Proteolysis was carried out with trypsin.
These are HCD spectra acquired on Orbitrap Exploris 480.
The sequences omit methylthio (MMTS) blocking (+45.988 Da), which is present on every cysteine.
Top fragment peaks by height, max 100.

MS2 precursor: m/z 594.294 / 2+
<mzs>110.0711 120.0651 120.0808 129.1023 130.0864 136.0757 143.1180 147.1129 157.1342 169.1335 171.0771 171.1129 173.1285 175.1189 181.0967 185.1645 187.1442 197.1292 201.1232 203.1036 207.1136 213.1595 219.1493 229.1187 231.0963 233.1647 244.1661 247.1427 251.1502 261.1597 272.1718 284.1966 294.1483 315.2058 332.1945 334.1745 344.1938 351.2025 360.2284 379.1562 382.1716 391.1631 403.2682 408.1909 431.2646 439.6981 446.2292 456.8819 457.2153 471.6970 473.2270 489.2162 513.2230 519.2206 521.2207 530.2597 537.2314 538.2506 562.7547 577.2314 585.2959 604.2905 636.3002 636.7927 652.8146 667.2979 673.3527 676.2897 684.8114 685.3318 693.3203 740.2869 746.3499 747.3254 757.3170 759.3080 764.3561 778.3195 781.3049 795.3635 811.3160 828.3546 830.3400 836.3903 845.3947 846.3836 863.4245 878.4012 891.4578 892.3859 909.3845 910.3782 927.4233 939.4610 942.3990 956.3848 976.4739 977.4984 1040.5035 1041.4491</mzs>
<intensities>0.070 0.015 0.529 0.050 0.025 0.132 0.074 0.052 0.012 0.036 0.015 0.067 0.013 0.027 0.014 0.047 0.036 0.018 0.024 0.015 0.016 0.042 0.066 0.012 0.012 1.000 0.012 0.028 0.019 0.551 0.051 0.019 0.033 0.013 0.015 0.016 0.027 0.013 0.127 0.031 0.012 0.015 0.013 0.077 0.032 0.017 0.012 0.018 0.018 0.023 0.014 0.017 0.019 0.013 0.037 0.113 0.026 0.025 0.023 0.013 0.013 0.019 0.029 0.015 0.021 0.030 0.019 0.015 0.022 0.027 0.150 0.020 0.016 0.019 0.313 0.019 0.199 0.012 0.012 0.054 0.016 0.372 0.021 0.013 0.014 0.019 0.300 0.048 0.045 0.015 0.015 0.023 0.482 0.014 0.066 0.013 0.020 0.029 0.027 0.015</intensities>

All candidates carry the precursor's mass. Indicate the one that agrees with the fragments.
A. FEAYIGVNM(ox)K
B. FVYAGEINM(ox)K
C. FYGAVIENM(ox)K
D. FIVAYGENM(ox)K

Option D, FIVAYGENM(ox)K.

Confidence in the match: near certain
Identified fragments:
- 233.1647: a2
- 261.1597: b2
- 120.0808: F immonium
- 927.4233: y8
- 828.3546: y7
- 757.3170: y6
- 863.4245: y8-CH4SO
- 764.3561: y7-CH4SO
- 693.3203: y6-CH4SO
- 136.0757: Y immonium
- 360.2284: b3
- 530.2597: y5-CH4SO
- 408.1909: y3
- 143.1180: internal VA-CO
- 171.1129: internal VA
- 147.1129: y1
- 129.1023: y1-H2O
- 185.1645: internal IV-CO
- 213.1595: internal IV
- 294.1483: y2
- 431.2646: b4
- 1040.5035: y9
- 344.1938: y3-CH4SO
- 537.2314: y4
- 130.0864: y1-NH3
- 740.2869: y6-NH3
- 284.1966: internal IVA
- 334.1745: internal VAY
- 391.1631: y3-NH3
- 577.2314: y5-NH3
- 403.2682: a4
- 519.2206: y4-H2O